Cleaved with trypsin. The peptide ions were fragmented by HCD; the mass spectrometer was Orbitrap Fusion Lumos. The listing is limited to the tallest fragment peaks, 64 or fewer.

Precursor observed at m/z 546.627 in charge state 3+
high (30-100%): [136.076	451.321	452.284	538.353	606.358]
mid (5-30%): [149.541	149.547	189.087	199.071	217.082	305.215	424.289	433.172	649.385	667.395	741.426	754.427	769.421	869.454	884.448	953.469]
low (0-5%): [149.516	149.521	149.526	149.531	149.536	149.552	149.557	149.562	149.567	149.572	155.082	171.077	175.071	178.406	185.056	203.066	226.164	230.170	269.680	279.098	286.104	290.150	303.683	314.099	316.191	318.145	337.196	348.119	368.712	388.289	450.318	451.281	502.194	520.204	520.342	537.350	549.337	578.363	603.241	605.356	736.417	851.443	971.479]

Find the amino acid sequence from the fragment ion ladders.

Charge 3+ and m/z 546.627 put the neutral mass of the precursor at 1636.859 Da.

y ladder, read from the C-terminal end, beginning with water plus a proton (19.018):
y1 451.321: +432.303 = K(+304.21)
y2 538.353: +87.032 = S
y3 667.395: +129.042 = E
y4 754.427: +87.032 = S
y5 869.454: +115.027 = D
Delta mass, final y ion to intact peptide (MH+): 768.41 = residues left unassigned

Reading from the N-terminal end, the b series starts at a proton (1.007):
b1 452.284: +451.277 = F with the terminal +304.21
b2 549.337: +97.053 = P
b3 606.358: +57.021 = G
b4 769.421: +163.063 = Y
b5 884.448: +115.027 = D
b6 971.479: +87.031 = S
Remaining mass between the last b ion and MH+ - H2O: 648.38 = residues left unassigned

The peptide that matches is (tmtpro)-FPGYDSESK(tmtpro), with a calculated mass of 1636.859 Da.

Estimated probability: 0.99
Explained peaks: 136.08: imm Y | 155.08: internal-PG | 175.07: internal-DS-CO | 185.06: internal-DS-H2O | 189.09: internal-SE-CO | 199.07: internal-SE-H2O | 203.07: internal-DS | 217.08: internal-SE | 226.16: y1(2+) | 269.68: y2(2+) | 279.10: internal-YD | 305.22: intact tag | 318.15: internal-PGY | 368.71: y4-H2O(2+) | 424.29: a1 | 433.17: internal-PGYD | 451.32: y1 | 452.28: b1 | 520.20: internal-PGYDS | 520.34: y2-H2O | 538.35: y2 | 549.34: b2 | 578.36: a3 | 606.36: b3 | 649.39: y3-H2O | 667.40: y3 | 736.42: y4-H2O | 741.43: a4 | 754.43: y4 | 769.42: b4 | 851.44: y5-H2O | 869.45: y5 | 884.45: b5 | 953.47: b6-H2O | 971.48: b6